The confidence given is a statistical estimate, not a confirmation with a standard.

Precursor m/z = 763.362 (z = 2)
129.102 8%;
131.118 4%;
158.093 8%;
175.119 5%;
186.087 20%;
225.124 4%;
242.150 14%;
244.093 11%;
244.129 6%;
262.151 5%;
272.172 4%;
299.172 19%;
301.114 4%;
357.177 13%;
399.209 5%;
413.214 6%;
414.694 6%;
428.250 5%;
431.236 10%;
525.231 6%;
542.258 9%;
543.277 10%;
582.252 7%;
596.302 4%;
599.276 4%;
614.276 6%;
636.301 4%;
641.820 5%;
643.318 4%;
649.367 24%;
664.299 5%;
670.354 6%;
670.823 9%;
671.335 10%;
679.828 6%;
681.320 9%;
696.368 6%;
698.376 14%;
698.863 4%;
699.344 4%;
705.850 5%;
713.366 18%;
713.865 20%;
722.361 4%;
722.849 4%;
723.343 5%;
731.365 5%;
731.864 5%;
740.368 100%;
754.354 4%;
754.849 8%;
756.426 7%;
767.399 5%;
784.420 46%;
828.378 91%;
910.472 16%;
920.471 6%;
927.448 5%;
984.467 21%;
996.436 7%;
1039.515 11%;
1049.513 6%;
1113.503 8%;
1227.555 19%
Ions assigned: y1 = 175.119, y2 = 262.151, y3 = 399.209, y7 = 828.378, y7++ = 414.694, y8 = 927.448, y9 = 984.467, y10 = 1113.503, y11 = 1227.555, y11++ = 614.276, y12++ = 670.823, b2 = 186.087, b3 = 299.172, b4 = 413.214, b5 = 542.258, b6 = 599.276, y9-CH4SO = 920.471, y10-CH4SO = 1049.513, b5-NH3 = 525.231, b6-NH3 = 582.252, b7-NH3 = 681.320, a2 = 158.093, p-CH4SO++ = 731.365, p-H2O++ = 754.354, p-NH3++ = 754.849, int(NEG) = 301.114, int(LNE) = 357.177, p-CH4SO++ M+1 = 731.864
Candidate peptides: {"NALNEGVPM[+15.9949]QGHSR": "99%"}
Chemical formula: C61H100N22O22S; Theoretical neutral mass: 1524.7103 Da; Bonds covered: 9 of 13; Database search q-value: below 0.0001

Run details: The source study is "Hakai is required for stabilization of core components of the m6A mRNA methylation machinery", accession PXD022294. organism=Drosophila melanogaster. Recorded for this sample: strain: S2R+; material: cells; genotype: control knockdown (lacZ dsRNA). Enzymatic digestion was performed using trypsin. The fragmentation method was HCD, and the measurements were made on Q Exactive Plus.